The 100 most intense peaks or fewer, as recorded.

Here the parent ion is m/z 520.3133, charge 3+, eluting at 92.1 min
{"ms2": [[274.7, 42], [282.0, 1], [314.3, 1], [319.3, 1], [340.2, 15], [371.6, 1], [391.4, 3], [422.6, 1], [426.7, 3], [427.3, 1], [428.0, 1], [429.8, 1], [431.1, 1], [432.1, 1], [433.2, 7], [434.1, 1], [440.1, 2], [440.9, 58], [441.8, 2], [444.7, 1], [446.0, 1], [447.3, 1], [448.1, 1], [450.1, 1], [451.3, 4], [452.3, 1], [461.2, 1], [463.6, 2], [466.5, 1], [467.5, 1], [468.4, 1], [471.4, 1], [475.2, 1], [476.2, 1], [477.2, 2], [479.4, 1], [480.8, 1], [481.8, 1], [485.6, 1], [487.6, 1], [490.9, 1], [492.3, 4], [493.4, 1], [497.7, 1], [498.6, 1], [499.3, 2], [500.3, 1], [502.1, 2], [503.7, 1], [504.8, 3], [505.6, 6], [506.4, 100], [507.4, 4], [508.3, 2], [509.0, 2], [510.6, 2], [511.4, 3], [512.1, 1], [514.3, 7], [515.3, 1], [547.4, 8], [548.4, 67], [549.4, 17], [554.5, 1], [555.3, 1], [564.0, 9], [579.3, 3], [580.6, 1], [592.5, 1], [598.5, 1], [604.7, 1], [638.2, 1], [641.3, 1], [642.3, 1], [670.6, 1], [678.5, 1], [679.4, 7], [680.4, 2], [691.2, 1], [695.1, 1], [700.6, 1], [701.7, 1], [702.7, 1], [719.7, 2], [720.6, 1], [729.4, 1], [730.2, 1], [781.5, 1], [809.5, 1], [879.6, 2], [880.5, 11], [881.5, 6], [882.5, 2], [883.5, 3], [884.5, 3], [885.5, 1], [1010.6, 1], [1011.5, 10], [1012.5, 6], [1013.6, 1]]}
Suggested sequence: (tmtpro)-QPPPGVMPK(tmtpro)
Confidence in the match: 99%
Modifications: a TMTpro tag on the N-terminus and a TMTpro tag on K9; Mass error: -1.1 ppm; Bonds covered: 5 of 8; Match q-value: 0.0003; Protein match: CCR4-NOT transcription complex subunit 1 (CNOT1, A5YKK6); Taxon: Homo sapiens; Residues the ladder does not order: P2-G5
Peaks accounted for:
451.3: y1
548.4: y2
274.7: y2^2
679.4: y3
340.2: y3^2
564.0: y8^2
433.2: b1
391.4: b5^2
880.5: b6
440.9: b6^2
1011.5: b7
506.4: b7^2
434.1: b1 13C
452.3: y1 13C
549.4: y2 13C
680.4: y3 13C
881.5: b6 13C

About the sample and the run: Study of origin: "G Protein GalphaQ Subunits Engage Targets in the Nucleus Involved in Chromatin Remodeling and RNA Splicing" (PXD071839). The specimen is from Homo sapiens. Experimental condition: strain: HEK293A; material: cells; extract: streptavidin pulldown of biotinylated proteins; multiplexed conditions: Galphaq(Q209L)-TurboID, Galphaq(wild type)-TurboID, TurboID-CaaX control. Digestion enzyme: trypsin. Instrument and fragmentation method: Orbitrap Fusion, CID. Low-resolution MS/MS; allow 0.5 m/z on fragment masses.